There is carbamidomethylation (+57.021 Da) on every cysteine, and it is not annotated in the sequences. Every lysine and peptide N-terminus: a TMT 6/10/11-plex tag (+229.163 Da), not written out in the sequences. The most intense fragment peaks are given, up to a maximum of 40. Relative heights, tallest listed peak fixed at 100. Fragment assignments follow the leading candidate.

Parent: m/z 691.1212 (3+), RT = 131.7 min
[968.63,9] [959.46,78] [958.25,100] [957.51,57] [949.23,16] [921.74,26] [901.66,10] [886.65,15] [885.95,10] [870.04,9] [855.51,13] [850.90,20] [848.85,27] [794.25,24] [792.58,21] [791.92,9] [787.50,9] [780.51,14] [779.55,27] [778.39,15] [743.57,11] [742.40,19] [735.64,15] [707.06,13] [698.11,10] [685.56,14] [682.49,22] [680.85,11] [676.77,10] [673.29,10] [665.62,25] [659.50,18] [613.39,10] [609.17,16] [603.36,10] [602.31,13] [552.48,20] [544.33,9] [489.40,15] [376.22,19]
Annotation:
- b12(2+), 848.85
- y8(2+), 665.62
- y10(2+), 794.25
- y11(2+), 850.90
- y6(2+), 552.48
- b5, 742.40
- y1, 376.22
- y4, 659.50
- y7(2+), 609.17
- b10(2+), 735.64
- y2, 489.40
- b6, 855.51
- b9(2+), 707.06
- y3, 602.31
- b5 13C, 743.57
- b9-H2O(2+), 698.11
- b4, 613.39
- b11(2+), 791.92
- b7, 968.63
Ranked matches:
#1 AALQELLSKGLIK (confidence 99%)
PTMs: only the fixed ones
Elemental formula: C87[13C]12H174N19[15N]3O24
Theoretical neutral mass: 2070.3385 Da
Precursor error: +1.6 ppm
Backbone bonds with an ion: 10 of 12
Source protein: Small ribosomal subunit protein eS25 (RPS25, P62851)
Taxon: Homo sapiens

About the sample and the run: Sample: Homo sapiens. Sample details: fraction: 18. Proteolysis: trypsin. Tandem mass spectra were obtained on Orbitrap Fusion Lumos by means of CID fragmentation. Fragment masses are of low resolution, good to about 0.5 m/z.